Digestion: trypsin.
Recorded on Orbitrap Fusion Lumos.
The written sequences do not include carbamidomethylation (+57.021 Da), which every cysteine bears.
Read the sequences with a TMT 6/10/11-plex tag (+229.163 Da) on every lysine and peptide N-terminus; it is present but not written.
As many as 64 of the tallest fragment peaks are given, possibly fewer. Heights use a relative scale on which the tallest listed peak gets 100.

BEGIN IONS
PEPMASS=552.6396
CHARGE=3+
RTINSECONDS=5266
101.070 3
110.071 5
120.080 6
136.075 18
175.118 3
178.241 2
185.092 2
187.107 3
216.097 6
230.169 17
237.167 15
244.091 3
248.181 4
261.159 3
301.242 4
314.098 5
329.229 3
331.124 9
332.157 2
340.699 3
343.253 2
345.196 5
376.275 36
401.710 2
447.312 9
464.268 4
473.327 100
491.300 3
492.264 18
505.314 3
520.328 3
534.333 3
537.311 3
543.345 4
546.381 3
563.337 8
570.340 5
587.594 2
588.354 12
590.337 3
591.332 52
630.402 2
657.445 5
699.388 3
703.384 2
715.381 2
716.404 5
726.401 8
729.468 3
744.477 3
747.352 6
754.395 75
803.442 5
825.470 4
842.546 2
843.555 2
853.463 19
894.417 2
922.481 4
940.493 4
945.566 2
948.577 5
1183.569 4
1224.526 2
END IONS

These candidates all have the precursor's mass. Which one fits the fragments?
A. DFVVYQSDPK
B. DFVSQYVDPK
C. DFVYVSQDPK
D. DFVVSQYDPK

Answer C: DFVYVSQDPK. Tally of matched b and y ions: 10 for A, 8 for B, 12 for C and 8 for D.

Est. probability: 99%
Assignments:
ion	m/z
y1	376.275
y2	473.327
y2 2+	237.167
y3	588.354
y5	803.442
b1	345.196
b2	492.264
b3	591.332
b4	754.395
b5	853.463
b6	940.493
b8	1183.569
y3-H2O	570.340
y4-NH3	699.388
b6-H2O	922.481
a2	464.268
a3	563.337
a4	726.401
a5	825.470
VS internal	187.107
SQ internal	216.097
QD internal	244.091
SQD internal	331.124
Imm-Q	101.070
Imm-F	120.080
Imm-Y	136.075
cleaved tag	230.169